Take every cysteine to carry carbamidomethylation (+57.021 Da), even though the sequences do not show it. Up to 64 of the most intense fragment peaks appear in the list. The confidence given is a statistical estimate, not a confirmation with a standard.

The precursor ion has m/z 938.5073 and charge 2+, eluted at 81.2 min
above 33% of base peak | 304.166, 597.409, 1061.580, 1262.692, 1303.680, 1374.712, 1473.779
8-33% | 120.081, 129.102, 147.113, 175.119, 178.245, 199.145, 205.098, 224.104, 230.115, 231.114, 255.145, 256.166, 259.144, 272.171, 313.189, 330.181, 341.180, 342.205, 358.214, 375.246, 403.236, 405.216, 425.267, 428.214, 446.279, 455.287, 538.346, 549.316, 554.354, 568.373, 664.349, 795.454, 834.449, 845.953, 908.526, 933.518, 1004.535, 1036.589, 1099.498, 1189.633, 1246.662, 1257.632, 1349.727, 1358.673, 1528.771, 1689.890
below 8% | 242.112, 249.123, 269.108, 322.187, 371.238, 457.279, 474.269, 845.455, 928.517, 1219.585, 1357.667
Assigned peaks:
- y1, 175.119
- y2, 322.187
- y4, 549.316
- y5, 664.349
- y6, 834.449
- y7, 933.518
- y9, 1061.580
- y10, 1189.633
- y11, 1246.662
- y12, 1303.680
- y13, 1374.712
- y14, 1473.779
- b2, 205.098
- b3, 304.166
- b4, 403.236
- internal VV, 199.145
- internal GVV, 256.166
- Imm-F, 120.081
Suggested sequence: FGVVVAGGQGAVK(+42.01)DQVFR - good, 90%
Formula: C85H134N24O24; Share of listed intensity explained: 47%; Cleavages seen: 14 of 17; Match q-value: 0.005; Order not shown by the fragments: F1-G2, G10-A11, Q15-V16

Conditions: Species of origin: Moorella thermoacetica ATCC 39073. Sample details: strain: ATCC 39073. Proteins were digested with trypsin. Measured on Orbitrap Fusion Lumos (HCD).